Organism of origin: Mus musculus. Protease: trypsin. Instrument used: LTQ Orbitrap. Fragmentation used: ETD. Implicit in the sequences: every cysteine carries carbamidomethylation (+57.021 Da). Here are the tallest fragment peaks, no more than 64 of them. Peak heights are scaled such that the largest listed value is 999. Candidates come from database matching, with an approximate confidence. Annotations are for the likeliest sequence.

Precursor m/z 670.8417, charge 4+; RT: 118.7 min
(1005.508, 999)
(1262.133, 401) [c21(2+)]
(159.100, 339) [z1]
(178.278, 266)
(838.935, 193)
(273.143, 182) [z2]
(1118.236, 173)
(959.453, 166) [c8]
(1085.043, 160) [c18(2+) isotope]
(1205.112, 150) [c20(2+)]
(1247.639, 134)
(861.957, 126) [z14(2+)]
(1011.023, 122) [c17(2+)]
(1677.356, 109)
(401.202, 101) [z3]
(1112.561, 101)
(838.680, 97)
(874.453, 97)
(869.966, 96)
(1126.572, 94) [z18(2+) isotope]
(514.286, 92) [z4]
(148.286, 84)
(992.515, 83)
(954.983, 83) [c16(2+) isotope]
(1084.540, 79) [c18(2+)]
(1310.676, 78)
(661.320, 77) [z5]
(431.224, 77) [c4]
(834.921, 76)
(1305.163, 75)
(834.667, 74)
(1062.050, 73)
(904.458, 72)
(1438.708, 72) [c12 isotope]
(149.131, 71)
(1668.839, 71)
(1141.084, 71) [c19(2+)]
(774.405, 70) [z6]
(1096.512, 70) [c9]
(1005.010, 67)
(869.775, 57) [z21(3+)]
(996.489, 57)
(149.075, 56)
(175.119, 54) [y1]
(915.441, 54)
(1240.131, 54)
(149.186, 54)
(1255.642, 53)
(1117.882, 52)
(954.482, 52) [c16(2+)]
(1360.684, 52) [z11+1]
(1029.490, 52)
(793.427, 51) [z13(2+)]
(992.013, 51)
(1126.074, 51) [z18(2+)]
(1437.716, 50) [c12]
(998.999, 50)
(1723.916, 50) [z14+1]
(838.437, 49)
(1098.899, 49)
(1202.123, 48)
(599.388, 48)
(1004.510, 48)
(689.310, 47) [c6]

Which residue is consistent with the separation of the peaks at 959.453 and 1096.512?
A gap of 137.059 fits histidine (H), residue mass 137.059.

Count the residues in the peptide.
Its length is 22 residues.

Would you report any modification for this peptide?
Yes, it carries oxidation on M18.

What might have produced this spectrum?
1. GNLEEENRHLLDQIQTLM(ox)LQNR: 0.99

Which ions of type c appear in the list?
c4, c6, c8, c9, c12, c16, c17, c18, c19, c20 and c21.

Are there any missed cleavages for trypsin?
1 in total, after R8.

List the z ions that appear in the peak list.
z1, z2, z3, z4, z5, z6, z13, z14, z18 and z21.

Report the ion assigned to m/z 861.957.
The ion z14(2+) gives the peak at m/z 861.957; it corresponds to the last 14 residues (HLLDQIQTLMLQNR), charge 2+.